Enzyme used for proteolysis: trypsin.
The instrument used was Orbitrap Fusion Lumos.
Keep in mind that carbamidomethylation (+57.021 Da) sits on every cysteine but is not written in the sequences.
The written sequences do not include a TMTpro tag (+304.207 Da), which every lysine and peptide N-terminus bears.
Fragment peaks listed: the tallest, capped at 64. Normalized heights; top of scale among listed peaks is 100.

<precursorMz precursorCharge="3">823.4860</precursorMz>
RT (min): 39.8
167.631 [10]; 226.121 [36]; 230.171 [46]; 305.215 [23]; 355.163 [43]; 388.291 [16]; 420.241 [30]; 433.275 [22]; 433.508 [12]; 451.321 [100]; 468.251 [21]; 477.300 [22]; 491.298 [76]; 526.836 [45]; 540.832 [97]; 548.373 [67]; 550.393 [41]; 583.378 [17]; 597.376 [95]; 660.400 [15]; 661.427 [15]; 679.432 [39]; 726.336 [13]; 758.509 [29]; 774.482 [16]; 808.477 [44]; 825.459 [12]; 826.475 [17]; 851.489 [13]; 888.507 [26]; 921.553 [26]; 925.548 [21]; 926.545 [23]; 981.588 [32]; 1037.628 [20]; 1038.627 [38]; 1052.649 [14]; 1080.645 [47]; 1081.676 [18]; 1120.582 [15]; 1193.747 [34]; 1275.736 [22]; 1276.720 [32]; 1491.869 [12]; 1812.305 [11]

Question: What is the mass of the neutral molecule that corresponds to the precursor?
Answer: Applying (m/z − 1.00728) × 3 yields 2467.436 Da.

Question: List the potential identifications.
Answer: DKEVIPQEIEEVK
Probability correct: 99%

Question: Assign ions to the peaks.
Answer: y1 (451.321), b4++ (540.832), b5++ (597.376), b3++ (491.298), b4 (1080.645), y4 (808.477), PQE internal (355.163), y2 (550.393), y3 (679.432), PQ internal (226.121), b5 (1193.747), b3 (981.588), b1 (420.241), y5 (921.553), tag ion (305.215), y8 (1275.736), y3-H2O (661.427), PQEIEE internal (726.336)

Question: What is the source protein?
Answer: Dystonin (Dst, Q91ZU6), residues 6880 to 6892.

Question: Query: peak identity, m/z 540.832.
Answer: m/z 540.832, ion b4++, the first 4 residues (DKEV), charge 2+.

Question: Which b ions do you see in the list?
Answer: b1, b3, b4 and b5.

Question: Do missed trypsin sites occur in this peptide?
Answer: 1, C-terminal to K2.